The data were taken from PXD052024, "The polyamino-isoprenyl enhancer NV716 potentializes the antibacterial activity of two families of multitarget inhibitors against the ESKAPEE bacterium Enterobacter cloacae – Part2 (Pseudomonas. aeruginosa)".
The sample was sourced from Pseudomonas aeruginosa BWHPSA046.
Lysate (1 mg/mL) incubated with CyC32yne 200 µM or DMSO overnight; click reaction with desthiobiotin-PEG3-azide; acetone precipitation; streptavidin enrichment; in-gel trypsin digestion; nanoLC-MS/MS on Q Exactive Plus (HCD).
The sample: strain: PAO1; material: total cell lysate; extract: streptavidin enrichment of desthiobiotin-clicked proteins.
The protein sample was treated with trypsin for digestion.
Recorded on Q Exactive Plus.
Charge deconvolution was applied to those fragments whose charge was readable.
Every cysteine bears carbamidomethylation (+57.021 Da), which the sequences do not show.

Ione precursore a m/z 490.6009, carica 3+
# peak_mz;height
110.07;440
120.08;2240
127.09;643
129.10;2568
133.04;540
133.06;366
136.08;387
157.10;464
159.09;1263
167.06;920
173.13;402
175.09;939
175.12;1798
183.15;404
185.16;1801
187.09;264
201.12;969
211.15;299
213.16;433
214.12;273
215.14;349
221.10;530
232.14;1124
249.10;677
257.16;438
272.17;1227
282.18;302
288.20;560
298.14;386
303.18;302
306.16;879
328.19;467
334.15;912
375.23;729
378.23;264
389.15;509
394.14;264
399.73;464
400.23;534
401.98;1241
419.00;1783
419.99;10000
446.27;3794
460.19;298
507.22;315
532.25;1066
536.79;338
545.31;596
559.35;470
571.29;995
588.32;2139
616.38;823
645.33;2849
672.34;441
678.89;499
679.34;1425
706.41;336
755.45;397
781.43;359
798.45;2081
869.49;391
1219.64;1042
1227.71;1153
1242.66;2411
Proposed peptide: VIDLCAPIGK(+43.01)GQR (confidence 0.90)
Mods: carbamylation on K10 | Molecular formula: C62H108N20O19S | Calculated mass: 1468.7820 Da | Precursor mass error: -0.8 ppm | Intensity explained: 19% | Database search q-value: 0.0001 | Protein match: Transcription termination factor Rho (rho, Q9HTV1) | Species: Pseudomonas aeruginosa
What each peak is: Imm-C(cam) 133.04, y1 175.12, a2 185.16, b2 213.16, y2 303.18, b3 328.19, y7++ 399.73, y5-NH3 571.29, y5 588.32, b6 672.34, y7-NH3 781.43, y7 798.45, y8 869.49